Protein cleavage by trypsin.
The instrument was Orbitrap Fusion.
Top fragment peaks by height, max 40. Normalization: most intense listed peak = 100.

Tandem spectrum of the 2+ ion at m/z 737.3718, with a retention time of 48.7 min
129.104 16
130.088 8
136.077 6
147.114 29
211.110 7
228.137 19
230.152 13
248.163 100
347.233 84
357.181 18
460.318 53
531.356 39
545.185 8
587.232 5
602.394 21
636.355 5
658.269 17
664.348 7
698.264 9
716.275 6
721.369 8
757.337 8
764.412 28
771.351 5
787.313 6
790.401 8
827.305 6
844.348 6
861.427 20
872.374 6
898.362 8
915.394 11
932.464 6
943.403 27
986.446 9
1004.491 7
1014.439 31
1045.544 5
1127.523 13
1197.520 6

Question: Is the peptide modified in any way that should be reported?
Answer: Yes, the peptide has trioxidation on C8.

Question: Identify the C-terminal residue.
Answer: That is lysine (K).

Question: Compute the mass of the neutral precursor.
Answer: 1472.729 Da, from (m/z − 1.00728) × 2.

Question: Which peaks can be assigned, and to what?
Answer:
- 147.114: y1
- 248.163: y2
- 347.233: y3
- 460.318: y4
- 531.356: y5
- 602.394: y6
- 1004.491: y10
- 228.137: b2
- 357.181: b3
- 664.348: b6
- 721.369: b7
- 872.374: b8
- 943.403: b9
- 1014.439: b10
- 1127.523: b11
- 129.104: y1-18
- 130.088: y1-17
- 230.152: y2-18
- 211.110: b2-17
- 636.355: a6
- 986.446: a10

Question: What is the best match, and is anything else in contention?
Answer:
- VQELGHGC(+47.98)AALVTK, probable

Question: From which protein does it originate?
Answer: Talin 1 (TLN1, A0A8D0MJU2), residues 1987 to 2000 (other genes whose proteins hold it: 6).

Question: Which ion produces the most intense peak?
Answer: The peak at m/z 248.163 comes from y2, that is, the last 2 residues (TK), charge 1+.

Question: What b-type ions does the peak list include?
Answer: b2, b3, b6, b7, b8, b9, b10 and b11.